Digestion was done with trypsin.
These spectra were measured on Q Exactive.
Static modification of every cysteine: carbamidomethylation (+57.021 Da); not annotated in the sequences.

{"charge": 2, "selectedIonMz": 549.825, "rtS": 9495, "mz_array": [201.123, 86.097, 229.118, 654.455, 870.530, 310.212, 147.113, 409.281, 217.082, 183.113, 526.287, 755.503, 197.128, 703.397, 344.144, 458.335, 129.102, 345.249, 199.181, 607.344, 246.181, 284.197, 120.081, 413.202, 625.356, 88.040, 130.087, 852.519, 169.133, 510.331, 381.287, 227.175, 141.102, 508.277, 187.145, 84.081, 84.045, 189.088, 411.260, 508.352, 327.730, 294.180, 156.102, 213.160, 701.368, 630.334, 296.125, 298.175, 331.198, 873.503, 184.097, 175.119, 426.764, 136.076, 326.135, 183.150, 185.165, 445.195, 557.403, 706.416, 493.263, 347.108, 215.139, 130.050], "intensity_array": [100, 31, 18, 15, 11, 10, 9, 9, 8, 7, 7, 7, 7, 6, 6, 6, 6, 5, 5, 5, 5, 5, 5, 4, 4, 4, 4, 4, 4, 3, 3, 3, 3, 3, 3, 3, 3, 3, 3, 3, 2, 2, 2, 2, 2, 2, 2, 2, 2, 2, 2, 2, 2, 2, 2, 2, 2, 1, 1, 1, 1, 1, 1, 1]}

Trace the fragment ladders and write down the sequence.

The precursor is at m/z 549.825, its charge is 2+, and its neutral mass is 1097.635 Da.

With water plus a proton (19.018) as the starting point, the y ladder from the C-terminus reads:
y1 147.113: +128.095 = K
y2 246.181: +99.068 = V
y3 345.249: +99.068 = V
y4 458.335: +113.086 = L/I
y5 557.403: +99.068 = V
y6 654.455: +97.052 = P
y7 755.503: +101.048 = T
y8 870.530: +115.027 = D
Spacing between the final y ion and MH+: 228.11 = a gap that fits D + L/I, or E + V, or M + P (order open)

The b ions, taken from the N-terminus, build up from a proton (1.007):
b2 229.118: +228.111 = a gap that fits D + L/I, or E + V, or M + P (order open)
b3 344.144: +115.026 = D
b4 445.195: +101.051 = T

From these steps alone: [gap 228.111]DTPVLVVK. Any L could be I.

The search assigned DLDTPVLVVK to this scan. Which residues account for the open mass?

The gap of 228.111 is DL, calculated 228.111.
The whole peptide comes to 1097.633 Da, against 1097.635 measured.

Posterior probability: 99%
Ions assigned:
y1: 147.113
y2: 246.181
y3: 345.249
y4: 458.335
y5: 557.403
y6: 654.455
y6²⁺: 327.730
y7: 755.503
y8: 870.530
b2: 229.118
b3: 344.144
b4: 445.195
y1-H2O: 129.102
y1-NH3: 130.087
y8-H2O: 852.519
y8-H2O²⁺: 426.764
b3-H2O: 326.135
a1: 88.040
a2: 201.123
internal-PV-CO: 169.133
internal-VL-CO: 185.165
internal-DT-CO: 189.088
internal-PV: 197.128
internal-VL: 213.160
internal-DT: 217.082
internal-TPV: 298.175
internal-PVL: 310.212
internal-PVLV: 409.281
internal-TPVL: 411.260
internal-DTPV: 413.202
internal-PVLVV: 508.352
immonium K-NH3: 84.081
immonium L/I: 86.097